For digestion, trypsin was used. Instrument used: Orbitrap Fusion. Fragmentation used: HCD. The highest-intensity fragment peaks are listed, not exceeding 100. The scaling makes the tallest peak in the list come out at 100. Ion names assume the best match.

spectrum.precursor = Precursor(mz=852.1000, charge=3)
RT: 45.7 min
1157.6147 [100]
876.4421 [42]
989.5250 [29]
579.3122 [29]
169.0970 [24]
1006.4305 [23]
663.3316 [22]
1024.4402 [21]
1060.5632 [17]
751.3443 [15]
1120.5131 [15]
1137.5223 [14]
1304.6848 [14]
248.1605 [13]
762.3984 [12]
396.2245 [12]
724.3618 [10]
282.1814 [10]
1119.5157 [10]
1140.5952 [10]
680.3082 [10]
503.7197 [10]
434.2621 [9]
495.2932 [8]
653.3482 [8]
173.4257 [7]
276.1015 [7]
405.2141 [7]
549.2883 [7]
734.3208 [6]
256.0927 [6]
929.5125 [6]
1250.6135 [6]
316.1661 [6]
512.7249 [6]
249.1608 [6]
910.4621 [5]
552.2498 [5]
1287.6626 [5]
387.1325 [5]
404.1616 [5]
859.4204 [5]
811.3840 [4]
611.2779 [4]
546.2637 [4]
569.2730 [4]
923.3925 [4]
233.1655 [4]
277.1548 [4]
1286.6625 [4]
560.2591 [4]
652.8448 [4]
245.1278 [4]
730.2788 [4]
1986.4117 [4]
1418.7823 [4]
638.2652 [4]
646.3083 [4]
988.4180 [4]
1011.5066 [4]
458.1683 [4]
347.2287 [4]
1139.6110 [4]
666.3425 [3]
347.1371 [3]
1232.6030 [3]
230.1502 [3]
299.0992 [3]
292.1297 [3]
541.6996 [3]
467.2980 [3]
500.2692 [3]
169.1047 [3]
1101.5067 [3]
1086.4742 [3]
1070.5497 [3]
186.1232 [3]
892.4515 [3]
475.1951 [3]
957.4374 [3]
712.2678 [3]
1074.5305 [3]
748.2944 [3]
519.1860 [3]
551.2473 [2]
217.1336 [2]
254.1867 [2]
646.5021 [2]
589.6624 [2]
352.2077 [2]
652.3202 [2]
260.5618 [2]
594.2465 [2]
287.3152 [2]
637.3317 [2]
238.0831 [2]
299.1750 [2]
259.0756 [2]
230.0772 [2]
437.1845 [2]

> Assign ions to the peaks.
169.0970  int. PA
217.1336  int. FP-CO
230.0772  int. ND
230.1502  y2-H2O
245.1278  int. FP
248.1605  y2
249.1608  a2
276.1015  int. QM[Oxidation]
277.1548  b2
282.1814  int. PAI
292.1297  int. YQ
316.1661  int. FPA
347.2287  y3
396.2245  int. PAIN
404.1616  int. QM[Oxidation]Q
405.2141  b3
434.2621  y4
495.2932  int. PAINV
549.2883  y5
552.2498  b4
579.3122  y11++
646.3083  y6-NH3
652.8448  y12++
663.3316  y6
680.3082  b5
762.3984  y7
859.4204  y8-NH3
876.4421  y8
989.5250  y9
1006.4305  b9-H2O
1024.4402  b9
1060.5632  y10
1119.5157  b10-H2O
1137.5223  b10
1139.6110  y11-H2O
1140.5952  y11-NH3
1157.6147  y11
1232.6030  b11-H2O
1250.6135  b11
1286.6625  y12-H2O
1287.6626  y12-NH3
1304.6848  y12

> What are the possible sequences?
LYQM[Oxidation]QESGALLFPAINVNDSVTK [0.99]

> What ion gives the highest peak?
m/z 1157.6147: y11, the last 11 residues (PAINVNDSVTK), charge 1+.

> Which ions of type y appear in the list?
y2, y3, y4, y5, y6, y7, y8, y9, y10, y11 and y12.

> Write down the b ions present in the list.
b2, b3, b4, b5, b9, b10 and b11.